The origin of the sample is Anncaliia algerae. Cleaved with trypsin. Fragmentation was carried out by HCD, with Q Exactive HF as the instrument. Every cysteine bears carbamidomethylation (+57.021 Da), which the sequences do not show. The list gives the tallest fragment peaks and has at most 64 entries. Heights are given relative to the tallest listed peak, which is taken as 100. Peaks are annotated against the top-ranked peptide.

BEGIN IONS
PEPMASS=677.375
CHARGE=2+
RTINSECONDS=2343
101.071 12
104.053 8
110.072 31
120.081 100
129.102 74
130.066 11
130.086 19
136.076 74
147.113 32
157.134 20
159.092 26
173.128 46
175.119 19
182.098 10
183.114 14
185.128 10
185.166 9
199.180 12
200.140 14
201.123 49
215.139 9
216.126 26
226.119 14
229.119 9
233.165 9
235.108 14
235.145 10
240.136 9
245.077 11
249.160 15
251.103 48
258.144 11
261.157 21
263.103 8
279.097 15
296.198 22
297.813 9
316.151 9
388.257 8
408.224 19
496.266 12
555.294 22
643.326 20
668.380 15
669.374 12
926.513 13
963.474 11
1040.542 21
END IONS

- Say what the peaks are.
  120.081 = F immonium; 129.102 = y1-18; 130.086 = y1-17; 147.113 = y1; 173.128 = a2; 183.114 = b2-18; 201.123 = b2; 261.157 = y2; 296.198 = b3-18; 408.224 = y3; 555.294 = y4; 668.380 = y5; 1040.542 = y9

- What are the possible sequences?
  LSIADSVIFFNK
Assignment confidence: 99%